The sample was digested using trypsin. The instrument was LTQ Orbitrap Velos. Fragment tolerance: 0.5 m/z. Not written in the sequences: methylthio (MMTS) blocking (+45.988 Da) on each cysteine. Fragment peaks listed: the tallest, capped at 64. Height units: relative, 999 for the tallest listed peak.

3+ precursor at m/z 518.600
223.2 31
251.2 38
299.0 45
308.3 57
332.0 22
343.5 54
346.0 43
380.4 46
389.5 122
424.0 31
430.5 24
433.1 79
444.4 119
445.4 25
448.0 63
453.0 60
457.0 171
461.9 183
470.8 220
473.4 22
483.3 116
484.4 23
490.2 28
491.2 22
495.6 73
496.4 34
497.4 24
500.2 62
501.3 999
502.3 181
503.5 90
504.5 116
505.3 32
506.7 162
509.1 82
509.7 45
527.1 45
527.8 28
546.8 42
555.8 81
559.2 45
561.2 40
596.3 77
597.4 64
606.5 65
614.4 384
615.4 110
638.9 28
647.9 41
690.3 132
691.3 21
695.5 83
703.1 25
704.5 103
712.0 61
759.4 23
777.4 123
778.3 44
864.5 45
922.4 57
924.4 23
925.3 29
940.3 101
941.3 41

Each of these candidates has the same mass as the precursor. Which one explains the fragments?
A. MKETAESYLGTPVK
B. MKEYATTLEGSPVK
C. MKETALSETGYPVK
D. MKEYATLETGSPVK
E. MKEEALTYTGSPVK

The peptide is MKETAESYLGTPVK (A).

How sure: secure, 99%
Labelled peaks: y4 = 444.4; y5 = 501.3; y6 = 614.4; y8 = 864.5; y12(2+) = 647.9; y13(2+) = 712.0; b4 = 490.2; b5 = 561.2; b6 = 690.3; b8 = 940.3; b8(2+) = 470.8; b10(2+) = 555.8; b11(2+) = 606.5; b13(2+) = 704.5; y5-H2O = 483.3; y6-H2O = 596.3; b8-H2O(2+) = 461.9; b13-H2O(2+) = 695.5; y7(2+) or b7(2+) = 389.5; b7 or y7 = 777.4; y4 isotope = 445.4; y5-H2O isotope = 484.4; y5 isotope = 502.3; y6 isotope = 615.4; b6 isotope = 691.3; b8 isotope = 941.3